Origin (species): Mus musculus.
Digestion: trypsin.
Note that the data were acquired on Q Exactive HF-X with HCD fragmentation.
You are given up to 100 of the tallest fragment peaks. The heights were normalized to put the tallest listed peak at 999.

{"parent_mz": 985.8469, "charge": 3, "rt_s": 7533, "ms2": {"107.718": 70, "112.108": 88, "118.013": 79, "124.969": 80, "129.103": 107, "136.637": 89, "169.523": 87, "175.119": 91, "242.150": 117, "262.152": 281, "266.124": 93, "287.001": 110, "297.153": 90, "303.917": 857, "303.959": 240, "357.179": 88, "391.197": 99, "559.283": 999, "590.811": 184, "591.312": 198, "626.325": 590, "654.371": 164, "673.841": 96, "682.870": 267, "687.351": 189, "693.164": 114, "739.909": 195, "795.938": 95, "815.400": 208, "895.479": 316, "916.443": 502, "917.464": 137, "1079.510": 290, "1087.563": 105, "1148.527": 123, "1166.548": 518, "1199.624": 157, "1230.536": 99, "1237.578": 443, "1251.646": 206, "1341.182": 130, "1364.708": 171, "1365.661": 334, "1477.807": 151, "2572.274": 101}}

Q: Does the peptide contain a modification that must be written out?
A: Yes (oxidation on M5).

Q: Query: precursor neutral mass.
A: First m/z − 1.00728, then × 3: 2954.519 Da.

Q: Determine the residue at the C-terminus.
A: R (arginine).

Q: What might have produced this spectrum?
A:
1. EHLLM(ox)ALAGIDALLIQASYTQQPAESR - 99%

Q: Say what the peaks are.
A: y1 175.119; int(IQ) 242.150; y2 262.152; int(AGID) 357.179; y3 391.197; y5 559.283; b11^2+ 590.811; b11^2+ M+1 591.312; b12^2+ 626.325; b13^2+ 682.870; y6 687.351; b15^2+ 795.938; y7 815.400; b8 895.479; y8 916.443; y9 1079.510; y10-18 1148.527; y10 1166.548; y11 1237.578; b12 1251.646; b13 1364.708; y12 1365.661; b14 1477.807

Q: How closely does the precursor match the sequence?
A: The deviation from the calculated m/z of 985.8463 is +0.6 ppm.